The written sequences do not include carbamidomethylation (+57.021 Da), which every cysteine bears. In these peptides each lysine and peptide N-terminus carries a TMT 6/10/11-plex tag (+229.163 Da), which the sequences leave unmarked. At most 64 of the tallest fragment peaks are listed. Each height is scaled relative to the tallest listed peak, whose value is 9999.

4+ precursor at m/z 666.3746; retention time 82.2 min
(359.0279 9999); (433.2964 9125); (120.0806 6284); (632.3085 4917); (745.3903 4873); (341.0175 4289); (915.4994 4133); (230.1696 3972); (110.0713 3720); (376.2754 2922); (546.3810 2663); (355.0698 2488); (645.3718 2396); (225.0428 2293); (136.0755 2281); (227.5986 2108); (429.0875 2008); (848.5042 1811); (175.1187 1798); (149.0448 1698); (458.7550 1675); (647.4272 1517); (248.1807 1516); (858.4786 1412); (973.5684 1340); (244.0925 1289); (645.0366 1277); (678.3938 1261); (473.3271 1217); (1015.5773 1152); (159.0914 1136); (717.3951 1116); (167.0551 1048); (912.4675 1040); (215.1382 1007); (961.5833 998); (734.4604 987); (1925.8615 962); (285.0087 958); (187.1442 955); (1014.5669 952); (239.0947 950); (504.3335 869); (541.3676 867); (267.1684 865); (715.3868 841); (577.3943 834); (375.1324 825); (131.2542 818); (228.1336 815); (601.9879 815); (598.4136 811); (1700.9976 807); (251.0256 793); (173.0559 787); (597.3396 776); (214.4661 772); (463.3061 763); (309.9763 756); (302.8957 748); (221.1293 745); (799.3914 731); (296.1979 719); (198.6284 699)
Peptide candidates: {"GTDELLGVMDQVTIINSTLGK": 0.99}
Formula: C110[13C]8H202N26[15N]2O38S
Error: +1.1 ppm
Explained intensity: 36%
Backbone bonds with an ion: 12 of 20
Source protein: 2-amino-3-ketobutyrate coenzyme A ligase, mitochondrial (Gcat, O88986)
Taxon: Mus musculus
Precursor neutral mass: 2661.469 Da
Peak identities:
(359.0279 9999) unassigned; (433.2964 9125) y2; (120.0806 6284) unassigned; (632.3085 4917) b4; (745.3903 4873) b5; (341.0175 4289) unassigned; (915.4994 4133) b7; (230.1696 3972) whole tag; (110.0713 3720) unassigned; (376.2754 2922) y1; (546.3810 2663) y3; (355.0698 2488) unassigned; (645.3718 2396) unassigned; (225.0428 2293) unassigned; (136.0755 2281) unassigned; (227.5986 2108) unassigned; (429.0875 2008) unassigned; (848.5042 1811) y6; (175.1187 1798) unassigned; (149.0448 1698) unassigned; (458.7550 1675) unassigned; (647.4272 1517) y4; (248.1807 1516) unassigned; (858.4786 1412) b6; (973.5684 1340) unassigned; (244.0925 1289) unassigned; (645.0366 1277) unassigned; (678.3938 1261) unassigned; (473.3271 1217) unassigned; (1015.5773 1152) b8 13C; (159.0914 1136) unassigned; (717.3951 1116) a5; (167.0551 1048) unassigned; (912.4675 1040) unassigned; (215.1382 1007) unassigned; (961.5833 998) y7; (734.4604 987) y5; (1925.8615 962) unassigned; (285.0087 958) unassigned; (187.1442 955) unassigned; (1014.5669 952) b8; (239.0947 950) unassigned; (504.3335 869) unassigned; (541.3676 867) unassigned; (267.1684 865) unassigned; (715.3868 841) unassigned; (577.3943 834) unassigned; (375.1324 825) internal-MDQ; (131.2542 818) unassigned; (228.1336 815) unassigned; (601.9879 815) unassigned; (598.4136 811) unassigned; (1700.9976 807) unassigned; (251.0256 793) unassigned; (173.0559 787) unassigned; (597.3396 776) unassigned; (214.4661 772) unassigned; (463.3061 763) unassigned; (309.9763 756) unassigned; (302.8957 748) unassigned; (221.1293 745) unassigned; (799.3914 731) unassigned; (296.1979 719) unassigned; (198.6284 699) unassigned

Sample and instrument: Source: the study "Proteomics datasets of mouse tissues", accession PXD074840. Organism: Mus musculus. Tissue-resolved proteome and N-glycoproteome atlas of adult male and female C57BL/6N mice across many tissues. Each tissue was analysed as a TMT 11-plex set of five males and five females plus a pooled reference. Sample conditions: strain: C57BL/6N; sex: male and female mixed in TMT set. Proteolysis: trypsin. How were the spectra acquired? On Orbitrap Exploris 240, using HCD.